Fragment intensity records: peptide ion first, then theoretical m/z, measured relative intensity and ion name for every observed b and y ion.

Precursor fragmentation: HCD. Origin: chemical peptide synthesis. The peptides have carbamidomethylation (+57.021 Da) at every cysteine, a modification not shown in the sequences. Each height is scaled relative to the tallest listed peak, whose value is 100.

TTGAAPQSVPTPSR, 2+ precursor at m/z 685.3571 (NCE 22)
203.103	5.1 "b2+"
260.124	2.1 "b3+"
331.161	8.7 "b4+"
359.204	8.1 "y3+"
402.198	32.7 "b5+"
460.251	1.7 "y4+"
484.762	39.5 "y9++"
499.251	1.6 "b6+"
520.280	10.5 "y10++"
555.799	0.5 "y11++"
557.304	56.1 "y5+"
584.309	11.5 "y12++"
627.310	2.6 "b7+"
634.833	2.6 "y13++"
656.373	5.2 "y6+"
714.342	2.4 "b8+"
743.405	6.9 "y7+"
813.410	23.4 "b9+"
871.463	2.4 "y8+"
910.463	0.4 "b10+"
968.516	100.0 "y9+"
1011.511	3.6 "b11+"
1039.553	13.3 "y10+"
1110.590	2.1 "y11+"
1167.612	10.4 "y12+"
1195.595	0.5 "b13+"

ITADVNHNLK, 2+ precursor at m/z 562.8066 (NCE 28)
147.113	13.6 "y1+"
215.139	35.9 "b2+"
260.197	3.0 "y2+"
362.709	3.3 "y6++"
374.240	7.4 "y3+"
401.203	9.2 "b4+"
420.222	8.7 "y7++"
433.212	1.7 "b8++"
455.741	45.5 "y8++"
500.271	1.4 "b5+"
506.265	91.4 "y9++"
511.299	8.1 "y4+"
625.342	19.7 "y5+"
724.410	21.4 "y6+"
751.373	1.9 "b7+"
839.437	33.2 "y7+"
865.416	9.2 "b8+"
910.474	100.0 "y8+"
978.500	9.3 "b9+"
1011.522	46.0 "y9+"

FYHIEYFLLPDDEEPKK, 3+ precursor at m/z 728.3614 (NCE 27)
147.113	2.9 "y1+"
251.155	0.6 "y4++"
275.208	0.5 "y2+"
311.139	2.0 "b2+"
372.261	12.4 "y3+"
373.190	0.5 "y6++"
427.198	0.8 "b6++"
448.198	4.4 "b3+"
479.230	72.3 "y8++"
500.732	4.9 "b7++"
501.303	1.9 "y4+"
535.772	9.2 "y9++"
557.274	7.8 "b8++"
561.282	3.5 "b4+"
592.314	0.5 "y10++"
613.816	1.5 "b9++"
630.346	3.0 "y5+"
662.342	1.0 "b10++"
690.325	7.1 "b5+"
719.856	0.7 "b11++"
745.373	6.9 "y6+"
747.380	0.5 "y12++"
853.388	11.1 "b6+"
860.400	8.8 "y7+"
868.443	0.8 "y14++"
936.973	1.7 "y15++"
957.452	100.0 "y8+"
1000.456	32.1 "b7+"
1070.536	8.1 "y9+"
1113.540	41.1 "b8+"
1183.620	1.2 "y10+"
1226.625	9.7 "b9+"

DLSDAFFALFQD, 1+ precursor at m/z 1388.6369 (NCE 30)
229.118	27.4 "b2+"
262.103	39.3 "y2+"
409.172	29.0 "y3+"
502.214	63.3 "b5+"
649.283	53.4 "b6+"
796.351	50.8 "b7+"
867.388	100.0 "b8+"
980.472	25.7 "b9+"

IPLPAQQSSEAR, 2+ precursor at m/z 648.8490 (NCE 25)
175.119	2.5 "y1+"
211.144	59.1 "b2+"
246.156	16.0 "y2+"
324.228	36.4 "b3+"
375.199	0.8 "y3+"
403.194	0.8 "y7++"
421.281	1.9 "b4+"
438.712	0.6 "y8++"
462.231	1.5 "y4+"
487.239	100.0 "y9++"
492.318	1.8 "b5+"
543.781	34.8 "y10++"
549.263	4.8 "y5+"
592.307	80.6 "y11++"
620.377	2.1 "b6+"
677.321	5.5 "y6+"
748.435	1.1 "b7+"
805.380	4.3 "y7+"
835.467	0.2 "b8+"
876.417	4.7 "y8+"
973.470	72.8 "y9+"
1051.542	5.1 "b10+"
1086.554	14.4 "y10+"
1122.579	0.6 "b11+"
1183.607	3.2 "y11+"

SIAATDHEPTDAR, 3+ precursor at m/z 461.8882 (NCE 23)
175.119	0.4 "y1+"
201.123	14.4 "b2+"
246.156	12.4 "y2+"
272.160	2.7 "b3+"
280.145	0.5 "y5++"
343.198	0.4 "b4+"
361.183	0.2 "y3+"
413.190	2.4 "b8++"
413.196	2.4 "y7++"
461.717	1.7 "b9++"
462.231	2.6 "y4+"
470.710	1.5 "y8++"
521.233	5.5 "y9++"
556.752	11.2 "y10++"
559.272	5.0 "b6+"
559.283	5.0 "y5+"
569.754	0.1 "b11++"
592.271	100.0 "y11++"
648.813	0.7 "y12++"
688.326	1.6 "y6+"
696.331	0.1 "b7+"
825.374	0.7 "b8+"
825.385	0.7 "y7+"
940.412	0.7 "y8+"
1041.460	0.1 "y9+"

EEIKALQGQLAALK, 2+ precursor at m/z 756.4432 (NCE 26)
147.113	20.4 "y1+"
259.092	46.7 "b2+"
260.197	21.8 "y2+"
331.234	19.1 "y3+"
372.177	23.2 "b3+"
402.271	16.2 "y4+"
499.269	2.4 "b9++"
500.271	9.0 "b4+"
515.355	11.6 "y5+"
555.811	13.2 "b10++"
570.859	68.5 "y11++"
571.309	18.9 "b5+"
591.330	12.7 "b11++"
626.848	9.1 "b12++"
627.401	80.9 "y12++"
643.414	1.9 "y6+"
683.390	6.3 "b13++"
684.393	24.3 "b6+"
691.922	6.7 "y13++"
700.435	47.1 "y7+"
812.451	18.1 "b7+"
828.494	53.2 "y8+"
941.578	64.7 "y9+"
997.531	2.8 "b9+"
1012.615	100.0 "y10+"
1110.615	8.5 "b10+"
1140.710	25.5 "y11+"
1181.652	8.0 "b11+"
1252.690	17.2 "b12+"
1365.774	12.5 "b13+"

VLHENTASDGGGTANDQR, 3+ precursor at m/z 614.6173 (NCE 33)
175.119	31.8 "y1+"
303.178	100.0 "y2+"
350.219	18.2 "b3+"
352.670	8.7 "y6++"
418.204	17.6 "y3+"
479.261	14.2 "b4+"
532.247	81.5 "y4+"
593.304	16.7 "b5+"
603.284	98.9 "y5+"
694.352	45.5 "b6+"
704.332	23.9 "y6+"
761.354	33.9 "y7+"
765.389	31.7 "b7+"
818.375	31.0 "y8+"
852.421	17.5 "b8+"
875.397	21.6 "y9+"
967.448	12.2 "b9+"
990.424	13.5 "y10+"
1077.456	16.8 "y11+"
1138.512	11.2 "b12+"

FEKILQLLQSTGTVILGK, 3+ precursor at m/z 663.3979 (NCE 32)
147.113	22.5 "y1+"
204.134	32.8 "y2+"
277.118	13.4 "b2+"
317.218	34.2 "y3+"
380.224	29.6 "b6++"
430.302	29.2 "y4+"
436.766	25.2 "b7++"
529.371	15.6 "y5+"
631.381	23.1 "b5+"
687.440	49.3 "y7+"
759.440	65.1 "b6+"
788.488	42.0 "y8+"
872.524	100.0 "b7+"
875.520	94.1 "y9+"
985.608	38.5 "b8+"
1003.578	62.6 "y10+"
1116.662	24.9 "y11+"

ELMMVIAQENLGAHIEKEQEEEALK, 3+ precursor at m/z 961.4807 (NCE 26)
147.113	7.7 "y1+"
243.134	32.2 "b2+"
331.234	4.6 "y3+"
374.174	33.2 "b3+"
505.215	13.8 "b4+"
604.283	23.5 "b5+"
717.367	5.4 "b6+"
788.404	5.3 "b7+"
805.905	7.0 "y14++"
846.420	5.3 "y7+"
919.468	13.7 "y16++"
975.463	5.9 "y8+"
983.989	16.8 "y17++"
1048.019	20.3 "y18++"
1083.537	72.9 "y19++"
1103.558	7.5 "y9+"
1140.079	100.0 "y20++"
1189.614	32.2 "y21++"
1255.134	23.7 "y22++"
1320.654	12.1 "y23++"

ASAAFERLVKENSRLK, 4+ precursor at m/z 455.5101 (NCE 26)
147.113	1.9 "y1+"
159.076	11.8 "b2+"
230.114	1.1 "b3+"
260.197	0.6 "y2+"
301.151	0.4 "b4+"
309.190	0.6 "y5++"
373.711	1.7 "y6++"
414.926	0.4 "y10+++"
416.298	0.2 "y3+"
437.759	3.8 "y7++"
457.940	0.9 "y11+++"
487.293	0.5 "y8++"
503.330	0.8 "y4+"
506.963	9.5 "y12+++"
530.642	29.0 "y13+++"
537.309	0.1 "b10++"
543.835	0.2 "y9++"
554.321	100.0 "y14+++"
558.309	0.8 "b15+++"
583.332	74.4 "y15+++"
617.373	1.9 "y5+"
621.886	1.1 "y10++"
686.407	1.1 "y11++"
746.416	2.2 "y6+"
759.941	4.2 "y12++"
795.460	3.9 "y13++"
830.978	0.2 "y14++"
874.494	1.4 "y15++"
874.510	1.4 "y7+"